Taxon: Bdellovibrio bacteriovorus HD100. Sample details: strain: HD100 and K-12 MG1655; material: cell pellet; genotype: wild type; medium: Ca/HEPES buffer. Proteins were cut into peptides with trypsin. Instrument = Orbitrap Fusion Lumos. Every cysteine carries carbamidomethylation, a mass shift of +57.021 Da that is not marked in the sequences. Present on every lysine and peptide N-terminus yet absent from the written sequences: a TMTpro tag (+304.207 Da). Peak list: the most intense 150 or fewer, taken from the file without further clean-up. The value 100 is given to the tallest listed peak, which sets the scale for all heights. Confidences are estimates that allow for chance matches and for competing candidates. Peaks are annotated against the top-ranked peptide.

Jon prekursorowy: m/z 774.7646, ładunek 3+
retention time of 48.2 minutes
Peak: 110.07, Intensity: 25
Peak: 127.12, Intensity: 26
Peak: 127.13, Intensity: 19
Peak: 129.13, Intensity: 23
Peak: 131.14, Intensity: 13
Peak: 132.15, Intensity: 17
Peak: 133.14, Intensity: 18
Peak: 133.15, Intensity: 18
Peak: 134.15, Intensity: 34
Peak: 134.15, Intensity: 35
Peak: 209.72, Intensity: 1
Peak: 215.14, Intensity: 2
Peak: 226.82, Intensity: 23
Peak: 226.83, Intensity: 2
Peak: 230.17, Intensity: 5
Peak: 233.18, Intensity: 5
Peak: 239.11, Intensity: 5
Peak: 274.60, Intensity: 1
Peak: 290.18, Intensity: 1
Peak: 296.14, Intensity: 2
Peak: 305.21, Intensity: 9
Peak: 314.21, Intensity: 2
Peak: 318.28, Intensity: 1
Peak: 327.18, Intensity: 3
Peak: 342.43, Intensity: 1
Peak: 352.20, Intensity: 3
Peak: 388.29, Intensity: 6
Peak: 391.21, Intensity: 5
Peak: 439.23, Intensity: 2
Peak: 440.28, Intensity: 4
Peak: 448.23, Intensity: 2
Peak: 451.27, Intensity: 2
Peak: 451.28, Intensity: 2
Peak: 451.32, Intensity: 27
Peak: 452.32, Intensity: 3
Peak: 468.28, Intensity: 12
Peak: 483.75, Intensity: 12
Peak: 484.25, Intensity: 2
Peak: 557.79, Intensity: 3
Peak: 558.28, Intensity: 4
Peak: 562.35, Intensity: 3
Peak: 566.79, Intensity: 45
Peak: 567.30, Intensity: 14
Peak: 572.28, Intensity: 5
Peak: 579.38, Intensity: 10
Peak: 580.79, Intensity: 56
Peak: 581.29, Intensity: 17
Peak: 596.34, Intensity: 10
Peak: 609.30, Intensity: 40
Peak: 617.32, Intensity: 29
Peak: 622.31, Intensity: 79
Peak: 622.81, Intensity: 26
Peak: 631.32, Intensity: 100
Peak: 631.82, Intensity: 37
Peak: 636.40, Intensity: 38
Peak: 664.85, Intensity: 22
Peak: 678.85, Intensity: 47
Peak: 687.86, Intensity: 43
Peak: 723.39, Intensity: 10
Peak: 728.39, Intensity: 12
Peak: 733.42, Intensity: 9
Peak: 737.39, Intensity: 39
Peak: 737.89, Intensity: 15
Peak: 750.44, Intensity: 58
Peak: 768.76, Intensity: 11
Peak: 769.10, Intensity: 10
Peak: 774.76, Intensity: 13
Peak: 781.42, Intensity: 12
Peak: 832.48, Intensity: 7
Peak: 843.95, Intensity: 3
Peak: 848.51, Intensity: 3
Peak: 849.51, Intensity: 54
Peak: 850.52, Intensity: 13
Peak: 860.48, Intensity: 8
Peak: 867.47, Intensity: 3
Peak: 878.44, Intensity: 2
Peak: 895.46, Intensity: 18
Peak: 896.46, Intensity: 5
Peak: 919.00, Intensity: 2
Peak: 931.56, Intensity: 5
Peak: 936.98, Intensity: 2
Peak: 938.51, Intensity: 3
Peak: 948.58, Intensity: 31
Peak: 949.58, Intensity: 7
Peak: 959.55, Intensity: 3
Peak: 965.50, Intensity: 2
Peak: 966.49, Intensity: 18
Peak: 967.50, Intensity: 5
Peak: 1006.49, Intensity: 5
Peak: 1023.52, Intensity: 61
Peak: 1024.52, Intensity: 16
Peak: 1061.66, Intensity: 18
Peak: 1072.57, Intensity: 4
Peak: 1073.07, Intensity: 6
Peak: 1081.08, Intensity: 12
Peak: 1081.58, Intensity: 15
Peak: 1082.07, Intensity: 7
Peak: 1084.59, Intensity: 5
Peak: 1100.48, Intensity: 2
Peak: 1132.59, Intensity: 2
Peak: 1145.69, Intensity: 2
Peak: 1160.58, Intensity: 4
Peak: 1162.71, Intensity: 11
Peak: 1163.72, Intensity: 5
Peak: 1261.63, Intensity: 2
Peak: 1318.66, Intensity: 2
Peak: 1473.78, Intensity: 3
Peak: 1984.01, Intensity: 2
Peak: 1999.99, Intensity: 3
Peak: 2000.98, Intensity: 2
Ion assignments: 451.32 [y1 +K] | 579.38 [y2 +Q] | 636.40 [y3 +G] | 750.44 [y4 +N] | 849.51 [y5 +V] | 948.58 [y6 +V] | 1061.66 [y7 +L] | 1162.71 [y8 +T] | 468.28 [b1 +Y] | 596.34 [b2 +Q] | 781.42 [b5 +GGA] | 895.46 [b6 +N] | 966.49 [b7 +A] | 1023.52 [b8 +G] | 1160.58 [b9 +H] | 580.79 [b9^2] | 1261.63 [b10 +T] | 631.32 [b10^2] | 687.86 [b11^2 +L] | 1473.78 [b12 +V] | 737.39 [b12^2] | 843.95 [b14^2 +VN] | 562.35 [y2-17] | 733.42 [y4-17] | 832.48 [y5-17] | 931.56 [y6-17] | 1145.69 [y8-17] | 919.00 [y16-18^2] | 1006.49 [b8-17] | 572.28 [b9-17^2] | 622.31 [b10-18^2] | 678.85 [b11-18^2] | 728.39 [b12-18^2] | 440.28 [a1] | 867.47 [a6] | 938.51 [a7] | 1132.59 [a9] | 768.76 [precursor-18^3] | 774.76 [precursor^3] | 215.14 [internal-TL] | 239.11 [internal-HT] | 296.14 [internal-GHT] | 314.21 [internal-TLV] | 352.20 [internal-HTL] | 451.27 [internal-HTLV] | 110.07 [immonium H] | 305.21 [cleaved tag] | 127.12 [tag reporter] | 127.13 [tag reporter] | 129.13 [tag reporter] | 131.14 [tag reporter] | 132.15 [tag reporter] | 133.14 [tag reporter] | 133.15 [tag reporter] | 134.15 [tag reporter] | 134.15 [tag reporter] | 452.32 [y1 iso1] | 581.29 [b9^2 iso1] | 622.81 [b10-18^2 iso1] | 631.82 [b10^2 iso1] | 737.89 [b12^2 iso1] | 769.10 [precursor-18^3 iso1] | 850.52 [y5 iso1] | 896.46 [b6 iso1] | 949.58 [y6 iso1] | 967.50 [b7 iso1] | 1024.52 [b8 iso1] | 1163.72 [y8 iso1]
Best match: YQGGANAGHTLVVNGQK [firm]
PTMs: only the fixed ones | Chemical formula: C89[13C]14H166N26[15N]4O30 | Error: -0.8 ppm | Backbone bonds with an ion: 14 of 16 | Source protein: Adenylosuccinate synthetase (purA, Q6MN06) | Observed mass: 2321.272 Da | Order not shown by the fragments: G3-A5